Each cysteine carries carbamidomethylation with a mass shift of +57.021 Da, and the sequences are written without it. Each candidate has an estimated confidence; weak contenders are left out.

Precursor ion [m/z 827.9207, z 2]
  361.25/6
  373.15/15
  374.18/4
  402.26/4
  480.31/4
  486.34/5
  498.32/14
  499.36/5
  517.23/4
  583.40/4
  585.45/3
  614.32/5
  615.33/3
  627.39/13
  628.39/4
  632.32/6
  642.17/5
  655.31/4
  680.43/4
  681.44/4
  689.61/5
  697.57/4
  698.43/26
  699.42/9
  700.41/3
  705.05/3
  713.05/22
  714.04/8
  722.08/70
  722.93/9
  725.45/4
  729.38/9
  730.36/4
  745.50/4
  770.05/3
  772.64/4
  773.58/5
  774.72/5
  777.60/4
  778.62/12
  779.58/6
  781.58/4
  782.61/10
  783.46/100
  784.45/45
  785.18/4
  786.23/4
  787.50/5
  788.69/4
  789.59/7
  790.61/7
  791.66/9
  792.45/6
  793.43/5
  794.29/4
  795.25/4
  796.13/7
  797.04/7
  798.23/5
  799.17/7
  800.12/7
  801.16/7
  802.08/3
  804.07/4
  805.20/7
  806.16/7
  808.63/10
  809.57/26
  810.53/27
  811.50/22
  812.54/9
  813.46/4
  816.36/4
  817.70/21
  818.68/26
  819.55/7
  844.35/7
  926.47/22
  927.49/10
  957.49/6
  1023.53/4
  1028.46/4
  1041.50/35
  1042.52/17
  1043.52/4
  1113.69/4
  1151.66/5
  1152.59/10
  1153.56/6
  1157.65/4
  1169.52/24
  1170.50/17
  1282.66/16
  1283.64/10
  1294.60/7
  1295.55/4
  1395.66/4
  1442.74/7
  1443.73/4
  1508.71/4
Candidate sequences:
* VLCLQDDIAEHTLK (confidence 0.99)
Theoretical neutral mass: 1653.8396 Da; Precursor error: -7.7 ppm; Share of listed intensity explained: 52%; Bonds covered: 13 of 13
Peak assignments:
361.25,y3
373.15,b3
374.18,b3 M+1
480.31,y4-H2O
486.34,b4
498.32,y4
499.36,y4 M+1
614.32,b5
627.39,y5
628.39,y5 M+1
680.43,y6-H2O
698.43,y6
699.42,y6 M+1
713.05,y12-H2O^2
722.08,y12^2
729.38,b6
730.36,b6 M+1
778.62,y13^2
811.50,y7
812.54,y7 M+1
816.36,a7
818.68,p-H2O^2
844.35,b7
926.47,y8
927.49,y8 M+1
957.49,b8
1023.53,y9-H2O
1028.46,b9
1041.50,y9
1042.52,y9 M+1
1151.66,y10-H2O
1152.59,y10-NH3
1153.56,y10-NH3 M+1
1157.65,b10
1169.52,y10
1170.50,y10 M+1
1282.66,y11
1283.64,y11 M+1
1294.60,b11
1295.55,b11 M+1
1395.66,b12
1442.74,y12
1443.73,y12 M+1
1508.71,b13

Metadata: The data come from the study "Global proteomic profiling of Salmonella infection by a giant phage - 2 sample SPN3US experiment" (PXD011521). The sample was digested using trypsin. Source instrument: LTQ Orbitrap Velos. Fragment m/z values are accurate only to about 0.5.